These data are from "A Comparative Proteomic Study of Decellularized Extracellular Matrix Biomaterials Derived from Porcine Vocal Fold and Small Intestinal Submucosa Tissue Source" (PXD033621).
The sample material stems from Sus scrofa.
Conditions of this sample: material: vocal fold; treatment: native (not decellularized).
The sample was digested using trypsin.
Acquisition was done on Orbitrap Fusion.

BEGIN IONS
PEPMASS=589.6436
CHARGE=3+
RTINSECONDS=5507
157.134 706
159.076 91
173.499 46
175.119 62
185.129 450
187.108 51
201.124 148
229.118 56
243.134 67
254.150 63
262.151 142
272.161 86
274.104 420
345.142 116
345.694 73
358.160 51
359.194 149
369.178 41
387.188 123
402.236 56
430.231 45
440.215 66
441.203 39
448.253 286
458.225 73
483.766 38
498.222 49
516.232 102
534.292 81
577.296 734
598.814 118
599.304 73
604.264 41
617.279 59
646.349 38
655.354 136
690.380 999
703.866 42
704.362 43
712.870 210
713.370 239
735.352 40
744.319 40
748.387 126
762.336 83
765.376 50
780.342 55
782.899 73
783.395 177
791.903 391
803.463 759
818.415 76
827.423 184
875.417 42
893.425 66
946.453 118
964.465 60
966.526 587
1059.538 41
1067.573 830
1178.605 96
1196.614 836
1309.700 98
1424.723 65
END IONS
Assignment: LASADIETYLLEK(+58.01)SR
Probability: 75%
Lower-ranked matches: nothing close
Fragment matches: {"a2": 157.134, "AS internal": 159.076, "y1": 175.119, "b2": 185.129, "DI-CO internal": 201.124, "DI internal": 229.118, "IE internal": 243.134, "b3-H2O": 254.150, "y2": 262.151, "b3": 272.161, "SAD internal": 274.104, "ASAD internal": 345.142, "y5 2+": 345.694, "DIE internal": 358.160, "SADI internal": 387.188, "y6 2+": 402.236, "a5": 430.231, "b5-H2O": 440.215, "y3": 448.253, "b5": 458.225, "y7 2+": 483.766, "y8 2+": 534.292, "y4": 577.296, "y9 2+": 598.814, "y10-H2O 2+": 646.349, "y10 2+": 655.354, "y5": 690.380, "y11-H2O 2+": 703.866, "y11-NH3 2+": 704.362, "y11 2+": 712.870, "y11 2+ isotope": 713.370, "y12 2+": 748.387, "y13-H2O 2+": 782.899, "b8-H2O": 783.395, "y13 2+": 791.903, "y6": 803.463, "y14-H2O 2+": 818.415, "y14 2+": 827.423, "b9-H2O": 946.453, "b9": 964.465, "y7": 966.526, "b10-H2O": 1059.538, "y8": 1067.573, "y9-H2O": 1178.605, "y9": 1196.614, "y10": 1309.700, "y11": 1424.723}